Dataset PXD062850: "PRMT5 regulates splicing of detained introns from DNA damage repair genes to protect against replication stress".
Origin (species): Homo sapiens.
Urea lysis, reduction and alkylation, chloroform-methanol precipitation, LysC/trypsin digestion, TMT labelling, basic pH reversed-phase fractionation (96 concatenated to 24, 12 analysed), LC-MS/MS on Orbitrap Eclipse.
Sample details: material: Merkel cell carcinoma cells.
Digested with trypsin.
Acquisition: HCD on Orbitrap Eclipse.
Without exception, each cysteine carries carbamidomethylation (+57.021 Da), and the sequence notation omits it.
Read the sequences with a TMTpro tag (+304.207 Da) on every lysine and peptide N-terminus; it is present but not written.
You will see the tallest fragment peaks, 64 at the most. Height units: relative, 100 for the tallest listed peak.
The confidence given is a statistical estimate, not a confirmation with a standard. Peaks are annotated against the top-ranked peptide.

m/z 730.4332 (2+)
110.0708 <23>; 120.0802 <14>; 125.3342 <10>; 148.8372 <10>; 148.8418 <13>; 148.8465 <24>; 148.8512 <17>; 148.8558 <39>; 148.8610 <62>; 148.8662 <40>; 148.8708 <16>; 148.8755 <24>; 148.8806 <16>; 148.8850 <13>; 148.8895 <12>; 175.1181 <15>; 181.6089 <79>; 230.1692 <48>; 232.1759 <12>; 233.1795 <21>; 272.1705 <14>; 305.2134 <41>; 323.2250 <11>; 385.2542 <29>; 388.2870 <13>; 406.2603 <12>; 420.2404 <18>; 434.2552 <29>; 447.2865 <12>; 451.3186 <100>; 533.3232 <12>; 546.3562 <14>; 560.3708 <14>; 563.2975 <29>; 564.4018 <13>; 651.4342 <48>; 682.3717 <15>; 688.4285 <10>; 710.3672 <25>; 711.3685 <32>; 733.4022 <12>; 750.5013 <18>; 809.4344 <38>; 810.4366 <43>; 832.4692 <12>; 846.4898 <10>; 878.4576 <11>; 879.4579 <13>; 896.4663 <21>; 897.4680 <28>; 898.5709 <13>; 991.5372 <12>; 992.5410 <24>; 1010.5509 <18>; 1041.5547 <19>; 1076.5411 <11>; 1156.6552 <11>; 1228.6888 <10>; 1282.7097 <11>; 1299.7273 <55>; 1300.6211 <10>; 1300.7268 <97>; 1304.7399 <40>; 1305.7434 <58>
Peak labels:
- immonium F, 120.0802
- intact tag, 305.2134
- a1, 406.2603
- b1, 434.2552
- y1, 451.3186
- b2, 563.2975
- y2, 564.4018
- y3, 651.4342
- a3, 682.3717
- b3, 710.3672
- y4, 750.5013
- b4, 809.4344
- b5-H2O, 878.4576
- b5, 896.4663
- b6-H2O, 991.5372
Sequence: EEFVSIK
Posterior probability: 0.99
Calculated mass: 1458.8579 Da
Mass error: -4.2 ppm
Share of listed intensity explained: 27%
Bonds covered: 6 of 6
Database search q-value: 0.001
Protein: Protein regulator of cytokinesis 1 (PRC1, O43663)
Organism: Homo sapiens